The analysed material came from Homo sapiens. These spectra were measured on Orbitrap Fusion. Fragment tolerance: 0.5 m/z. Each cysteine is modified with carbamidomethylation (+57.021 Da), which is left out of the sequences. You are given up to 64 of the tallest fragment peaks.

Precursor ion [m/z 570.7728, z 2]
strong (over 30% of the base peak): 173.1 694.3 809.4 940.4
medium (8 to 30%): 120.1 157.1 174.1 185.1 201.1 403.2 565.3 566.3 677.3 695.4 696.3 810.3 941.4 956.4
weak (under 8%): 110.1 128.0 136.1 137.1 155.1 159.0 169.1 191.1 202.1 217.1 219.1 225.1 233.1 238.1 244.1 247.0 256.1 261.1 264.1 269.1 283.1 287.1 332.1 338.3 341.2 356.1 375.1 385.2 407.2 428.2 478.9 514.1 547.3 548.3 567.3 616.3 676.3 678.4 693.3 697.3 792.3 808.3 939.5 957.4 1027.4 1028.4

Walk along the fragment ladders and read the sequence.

Charge 2+ and m/z 570.7728 put the neutral mass of the precursor at 1139.531 Da.

Beginning at water plus a proton (19.018), read the y ions from the C-terminus:
y(n) 185.1: +166.1 = an unassigned stretch
y(n) 256.1: +71.0 = A
y(n) 403.2: +147.1 = F
y(n) 566.3: +163.1 = Y
y(n) 694.3: +128.0 = K/Q
y(n) 809.4: +115.1 = D
y(n) 940.4: +131.0 = M
Beyond the last y ion, up to the whole peptide (MH+): 200.1 = a gap (could be A + E, or L/I + S, or T + V, in either order)

b ladder (N-terminus first), start = proton (1.007):
b2 201.1: +200.1 = a gap (could be A + E, or L/I + S, or T + V, in either order)
b3 332.1: +131.0 = M
b(n) 956.4: +624.3 = an unassigned stretch
Subtracting water and the last b ion from MH+: 166.1 = an unassigned stretch

Result: {200.1}MD(K/Q)YFA{166.1}, incomplete where a mass is shown.

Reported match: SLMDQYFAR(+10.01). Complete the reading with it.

The gap of 200.1 is SL, calculated 200.116.
The gap of 166.1 is R(+10.01), calculated 166.109.
Whole peptide: calculated 1139.531 Da, measured 1139.531.

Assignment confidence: 99%
Peak labels: F immonium (120.1) | Y immonium (136.1) | a2 (173.1) | y1 (185.1) | b2 (201.1) | y2-H2O (238.1) | y2 (256.1) | b3 (332.1) | y3-H2O (385.2) | y3 (403.2) | y4 (566.3) | y4 isotope (567.3) | y5-H2O (676.3) | y5-NH3 (677.3) | y5-NH3 isotope (678.4) | y5 (694.3) | y5 isotope (695.4) | y6-NH3 (792.3) | y6 (809.4) | y6 isotope (810.3) | y7 (940.4) | y7 isotope (941.4) | b8 (956.4) | b8 isotope (957.4)